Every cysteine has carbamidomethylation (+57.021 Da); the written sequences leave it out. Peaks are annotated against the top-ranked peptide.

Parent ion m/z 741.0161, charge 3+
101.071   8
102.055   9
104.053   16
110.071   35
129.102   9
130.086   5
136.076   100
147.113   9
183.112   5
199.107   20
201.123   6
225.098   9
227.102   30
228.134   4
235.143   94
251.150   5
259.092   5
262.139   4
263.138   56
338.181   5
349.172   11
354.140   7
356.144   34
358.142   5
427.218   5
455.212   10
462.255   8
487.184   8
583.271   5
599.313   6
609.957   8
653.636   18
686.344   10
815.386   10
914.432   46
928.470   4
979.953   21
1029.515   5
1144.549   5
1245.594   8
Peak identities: 147.113 y1 +K, 262.139 y2 +D, 349.172 y3 +S, 462.255 y4 +L, 599.313 y5 +H, 686.344 y6 +S, 815.386 y7 +E, 928.470 y8 +I, 1029.515 y9 +T, 1144.549 y10 +D, 1245.594 y11 +T, 914.432 y16++, 609.957 y16+++, 979.953 y17++ +M, 653.636 y17+++, 263.138 b2 +YV, 129.102 y1-H2O, 130.086 y1-NH3, 235.143 a2, 183.112 int. LS-H2O, 199.107 int. PE-CO, 201.123 int. LS, 225.098 int. SH, 227.102 int. PE, 228.134 int. VQ, 251.150 int. HL, 259.092 int. EE, 338.181 int. SHL, 354.140 int. ESH, 356.144 int. PEE, 358.142 int. MPE, 455.212 int. PEEV, 487.184 int. MPEE, 583.271 int. PEEVQ, 101.071 immonium Q, 102.055 immonium E, 104.053 immonium M, 110.071 immonium H, 136.076 immonium Y
Candidates, best first: {"YVMPEEVQTDTIESHLSDK": 0.99}
Modifications: none
Chemical formula: C95H149N23O36S
Calculated monoisotopic mass: 2220.0256 Da
Matched intensity: 99%
Observed mass: 2220.026 Da

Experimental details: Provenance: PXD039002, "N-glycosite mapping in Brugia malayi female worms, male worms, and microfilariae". Sample species: Brugia malayi. Sample conditions: material: whole worms; time: adult male; treatment: PNGase F deglycosylation in 18O water; extract: total tryptic peptides (no enrichment). Cleaved with trypsin. The instrument in this experiment was Q Exactive.